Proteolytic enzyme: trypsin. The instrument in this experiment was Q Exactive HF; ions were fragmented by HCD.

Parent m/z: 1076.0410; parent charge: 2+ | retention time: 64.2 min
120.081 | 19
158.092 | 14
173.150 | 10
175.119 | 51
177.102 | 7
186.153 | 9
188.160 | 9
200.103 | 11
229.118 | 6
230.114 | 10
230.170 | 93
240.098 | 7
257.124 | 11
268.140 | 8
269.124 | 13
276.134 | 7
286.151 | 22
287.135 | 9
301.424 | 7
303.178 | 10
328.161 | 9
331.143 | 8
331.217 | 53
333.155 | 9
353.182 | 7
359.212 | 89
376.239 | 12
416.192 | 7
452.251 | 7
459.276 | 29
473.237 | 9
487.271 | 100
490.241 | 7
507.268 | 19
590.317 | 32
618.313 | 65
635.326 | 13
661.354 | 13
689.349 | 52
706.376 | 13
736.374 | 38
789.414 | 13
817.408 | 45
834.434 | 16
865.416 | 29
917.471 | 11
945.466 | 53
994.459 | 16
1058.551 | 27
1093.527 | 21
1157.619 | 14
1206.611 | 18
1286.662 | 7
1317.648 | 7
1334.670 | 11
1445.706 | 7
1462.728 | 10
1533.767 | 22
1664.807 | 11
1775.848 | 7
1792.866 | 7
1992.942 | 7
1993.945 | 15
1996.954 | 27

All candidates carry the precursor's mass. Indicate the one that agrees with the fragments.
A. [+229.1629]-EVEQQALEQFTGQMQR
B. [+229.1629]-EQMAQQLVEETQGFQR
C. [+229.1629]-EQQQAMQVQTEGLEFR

Answer: B
b and y ion matches: 4 for A, 23 for B and 8 for C.

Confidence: 0.99
Fragment ions:
487.271 b2
230.170 cleaved tag
359.212 b1
618.313 b3
331.217 a1
945.466 b6
689.349 b4
175.119 y1
817.408 b5
736.374 y6
590.317 a3
459.276 a2
865.416 y7
1058.551 b7
286.151 y2-17
1533.767 y13
1093.527 y9
507.268 y4
120.081 immonium F
1206.611 y10
994.459 y8
1157.619 b8
158.092 y1-17
269.124 internal TQG-18
661.354 a4
635.326 y5
789.414 a5
257.124 internal QQ
1334.670 y11
1664.807 y14
200.103 internal AQ
917.471 a6
303.178 y2
1462.728 y12
230.114 internal TQ
333.155 internal QGF
328.161 internal AQQ
287.135 internal TQG
331.143 internal QMA
1317.648 y11-17
1445.706 y12-17
276.134 internal FQ
1286.662 b9
1792.866 y15
1775.848 y15-17
490.241 y4-17
229.118 internal VE